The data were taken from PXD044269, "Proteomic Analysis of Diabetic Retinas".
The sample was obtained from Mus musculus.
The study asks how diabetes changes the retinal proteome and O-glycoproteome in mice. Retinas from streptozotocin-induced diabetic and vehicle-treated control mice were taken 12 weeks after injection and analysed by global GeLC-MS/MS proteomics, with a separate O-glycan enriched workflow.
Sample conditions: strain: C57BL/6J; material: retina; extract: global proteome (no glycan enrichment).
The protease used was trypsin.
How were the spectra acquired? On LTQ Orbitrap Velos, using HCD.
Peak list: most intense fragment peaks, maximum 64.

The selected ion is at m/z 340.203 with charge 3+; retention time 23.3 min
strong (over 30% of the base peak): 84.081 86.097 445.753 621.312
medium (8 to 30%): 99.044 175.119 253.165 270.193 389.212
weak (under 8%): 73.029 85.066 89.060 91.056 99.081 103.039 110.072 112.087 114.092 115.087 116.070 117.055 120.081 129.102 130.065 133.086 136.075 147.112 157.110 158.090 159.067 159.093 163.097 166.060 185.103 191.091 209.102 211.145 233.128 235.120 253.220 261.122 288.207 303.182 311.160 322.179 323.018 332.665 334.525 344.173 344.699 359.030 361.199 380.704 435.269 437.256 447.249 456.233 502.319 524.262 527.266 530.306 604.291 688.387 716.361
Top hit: KIRPYWR
Match confidence: near certain
PTMs: none | Formula: C49H75N15O9 | Matched intensity: 61% | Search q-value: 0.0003 | From protein: ADP-ribosylation factor-like protein 3 (Arl3, Q9WUL7) | Species: Mus musculus | Observed mass: 1017.587 Da | Order not shown by the fragments: none
Assigned peaks:
- imm(K-NH3), 84.081
- imm(L/I), 86.097
- imm(R-NH3), 112.087
- imm(Y), 136.075
- y1-H2O, 157.110
- y1-NH3, 158.090
- imm(W), 159.093
- y1, 175.119
- y4++, 311.160
- prec-NH3+++, 334.525
- y2-NH3, 344.173
- y2, 361.199
- y5++, 389.212
- y6++, 445.753
- y3, 524.262
- int. IRPY, 530.306
- y4-NH3, 604.291
- y4, 621.312